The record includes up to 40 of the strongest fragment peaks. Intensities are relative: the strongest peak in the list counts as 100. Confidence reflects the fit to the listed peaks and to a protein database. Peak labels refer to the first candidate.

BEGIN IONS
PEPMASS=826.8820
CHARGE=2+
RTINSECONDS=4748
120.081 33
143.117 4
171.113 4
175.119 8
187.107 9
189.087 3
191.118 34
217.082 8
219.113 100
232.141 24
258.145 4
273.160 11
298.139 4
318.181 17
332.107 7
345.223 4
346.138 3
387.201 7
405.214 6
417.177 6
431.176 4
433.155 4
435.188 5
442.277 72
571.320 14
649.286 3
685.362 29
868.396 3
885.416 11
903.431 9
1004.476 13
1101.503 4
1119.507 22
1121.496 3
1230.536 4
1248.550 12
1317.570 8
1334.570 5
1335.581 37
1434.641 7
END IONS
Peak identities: y1 = 175.119, y2 = 232.141, y3 = 345.223, y4 = 442.277, y5 = 571.320, y6 = 685.362, y7 = 903.431, y8 = 1004.476, y9 = 1119.507, y10 = 1248.550, y11 = 1335.581, y12 = 1434.641, b2 = 219.113, b3 = 318.181, b4 = 405.214, b6 = 649.286, y7-H2O = 885.416, y9-H2O = 1101.503, y10-H2O = 1230.536, y11-H2O = 1317.570, b4-H2O = 387.201, a2 = 191.118, internal AV-CO = 143.117, internal AV = 171.113, internal VS = 187.107, internal SE-CO = 189.087, internal SE = 217.082, internal AVS = 258.145, internal SED = 332.107, internal VSED = 431.176, internal SEDT = 433.155, immonium F = 120.081
Possible peptides:
* FAVSEDTW(diox)NEPLGR - 90%
Modifications: dioxidation on W8
Formula: C72H105N19O26
Error: +1.0 ppm
Cleavages seen: 12 of 13
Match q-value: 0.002
Neutral mass: 1651.749 Da
Order not shown by the fragments: F1-A2

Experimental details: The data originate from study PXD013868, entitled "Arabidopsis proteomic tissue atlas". Taxonomy: Arabidopsis thaliana. The sample: strain: Columbia-0; genotype: wild type. Cleaved with trypsin. Measured on Q Exactive HF (HCD).